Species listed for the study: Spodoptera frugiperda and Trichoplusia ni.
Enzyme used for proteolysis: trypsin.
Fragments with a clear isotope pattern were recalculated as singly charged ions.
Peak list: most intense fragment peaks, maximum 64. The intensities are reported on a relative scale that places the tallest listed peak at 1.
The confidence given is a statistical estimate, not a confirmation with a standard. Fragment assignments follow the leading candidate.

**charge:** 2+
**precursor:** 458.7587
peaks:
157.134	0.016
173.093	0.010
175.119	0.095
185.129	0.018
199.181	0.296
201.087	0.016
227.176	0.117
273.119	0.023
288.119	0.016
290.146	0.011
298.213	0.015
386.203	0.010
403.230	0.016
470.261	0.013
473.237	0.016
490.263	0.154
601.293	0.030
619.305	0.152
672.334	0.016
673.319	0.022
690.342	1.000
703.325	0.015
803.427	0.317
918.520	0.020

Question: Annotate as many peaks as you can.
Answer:
175.119	y1 +R
290.146	y2 +D
403.230	y3 +L
490.263	y4 +S
619.305	y5 +E
690.342	y6 +A
803.427	y7 +L
227.176	b2 +IL
298.213	b3 +A
273.119	y2-17
386.203	y3-17
473.237	y4-17
601.293	y5-18
672.334	y6-18
673.319	y6-17
199.181	a2
157.134	int. LA-28
173.093	int. AE-28
185.129	int. LA
201.087	int. AE
288.119	int. AES

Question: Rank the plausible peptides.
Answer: ILAESLDR
P(correct): 99%

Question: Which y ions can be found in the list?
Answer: y1, y2, y3, y4, y5, y6 and y7.

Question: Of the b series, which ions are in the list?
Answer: b2 and b3.